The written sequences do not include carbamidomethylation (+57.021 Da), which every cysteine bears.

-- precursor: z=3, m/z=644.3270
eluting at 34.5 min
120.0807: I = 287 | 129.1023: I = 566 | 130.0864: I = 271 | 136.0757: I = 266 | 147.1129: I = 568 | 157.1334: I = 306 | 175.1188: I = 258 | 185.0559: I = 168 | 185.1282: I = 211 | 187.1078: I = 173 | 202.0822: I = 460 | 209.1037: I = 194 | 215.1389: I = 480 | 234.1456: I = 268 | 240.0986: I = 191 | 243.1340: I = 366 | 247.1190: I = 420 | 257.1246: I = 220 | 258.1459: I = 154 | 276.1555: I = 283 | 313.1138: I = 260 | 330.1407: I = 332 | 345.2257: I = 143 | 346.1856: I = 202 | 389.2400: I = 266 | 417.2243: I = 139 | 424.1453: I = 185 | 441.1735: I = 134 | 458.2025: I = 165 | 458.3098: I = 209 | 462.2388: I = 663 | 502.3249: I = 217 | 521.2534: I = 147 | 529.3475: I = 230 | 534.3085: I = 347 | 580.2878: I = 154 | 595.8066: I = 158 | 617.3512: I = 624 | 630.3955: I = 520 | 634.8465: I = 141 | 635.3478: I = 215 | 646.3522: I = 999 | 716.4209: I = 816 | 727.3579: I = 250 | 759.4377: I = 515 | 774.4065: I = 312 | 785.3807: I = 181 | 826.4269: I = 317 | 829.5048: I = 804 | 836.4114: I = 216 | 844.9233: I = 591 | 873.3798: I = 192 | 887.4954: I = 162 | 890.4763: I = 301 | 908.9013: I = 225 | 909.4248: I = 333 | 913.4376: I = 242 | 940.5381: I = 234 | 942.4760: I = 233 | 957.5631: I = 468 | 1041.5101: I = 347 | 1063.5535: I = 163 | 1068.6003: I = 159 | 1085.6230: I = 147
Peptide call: LEAERGEQQMETAILGR [99%]
Elemental formula: C79H135N25O29S; Precursor error: +0.7 ppm; Matched intensity: 22%; Cleavages seen: 10 of 16; Species: Homo sapiens; Observed mass: 1929.959 Da; Stretches of unproven order: L1-E2, A3-E7, L15-G16
Peak annotations: 175.1188 y1; 215.1389 a2; 243.1340 b2; 345.2257 y3; 458.3098 y4; 521.2534 b9²⁺; 529.3475 y5; 630.3955 y6; 759.4377 y7; 785.3807 b7; 836.4114 y15-NH3²⁺; 844.9233 y15²⁺; 890.4763 y8; 913.4376 b8
Further peaks fit a co-eluting peptide: SNQQLVDIIEK (2+), giving 147.1129 y1; 202.0822 b2; 276.1555 y2; 330.1407 b3; 389.2400 y3; 458.2025 b4; 502.3249 y4; 617.3512 y5; 716.4209 y6; 829.5048 y7; 957.5631 y8; 1085.6230 y9

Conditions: Taxonomy: Homo sapiens. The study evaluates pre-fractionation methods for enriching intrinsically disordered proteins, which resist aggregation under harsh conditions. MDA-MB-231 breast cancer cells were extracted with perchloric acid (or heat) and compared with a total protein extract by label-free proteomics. Experimental condition: strain: MDA-MB-231; material: cells; health: breast adenocarcinoma; medium: DMEM with 10% fetal bovine serum. The digesting enzyme was trypsin. Data were collected with HCD fragmentation on Orbitrap Exploris 240.